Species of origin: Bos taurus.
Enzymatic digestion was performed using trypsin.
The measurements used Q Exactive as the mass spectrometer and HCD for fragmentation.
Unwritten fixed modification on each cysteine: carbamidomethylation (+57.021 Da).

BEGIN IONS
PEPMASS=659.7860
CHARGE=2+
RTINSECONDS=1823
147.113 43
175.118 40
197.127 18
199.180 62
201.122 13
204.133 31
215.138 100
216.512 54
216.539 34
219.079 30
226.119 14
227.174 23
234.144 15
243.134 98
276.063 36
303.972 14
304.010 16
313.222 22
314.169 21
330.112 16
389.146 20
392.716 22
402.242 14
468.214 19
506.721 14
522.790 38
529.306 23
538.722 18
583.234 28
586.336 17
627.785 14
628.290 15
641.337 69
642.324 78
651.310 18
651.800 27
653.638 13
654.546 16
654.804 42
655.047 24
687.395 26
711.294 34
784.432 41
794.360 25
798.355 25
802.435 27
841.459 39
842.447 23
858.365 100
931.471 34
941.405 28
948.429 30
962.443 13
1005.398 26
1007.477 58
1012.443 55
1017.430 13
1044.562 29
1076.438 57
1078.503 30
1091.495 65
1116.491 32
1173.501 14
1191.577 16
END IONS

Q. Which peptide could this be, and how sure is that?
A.
1) LEAM[Oxidation]FQDM[Oxidation]SSK: confident

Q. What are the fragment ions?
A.
215.138: a2
858.365: y7
243.134: b2
1076.438: y9
1012.443: y9-CH4SO
147.113: y1
711.294: y6
583.234: y5
941.405: y8-CH4SO
1005.398: y8
314.169: b3
468.214: y4
538.722: y9 2+
234.144: y2
628.290: precursor-CH4SO 2+ 13C
627.785: precursor-CH4SO 2+
506.721: y9-CH4SO 2+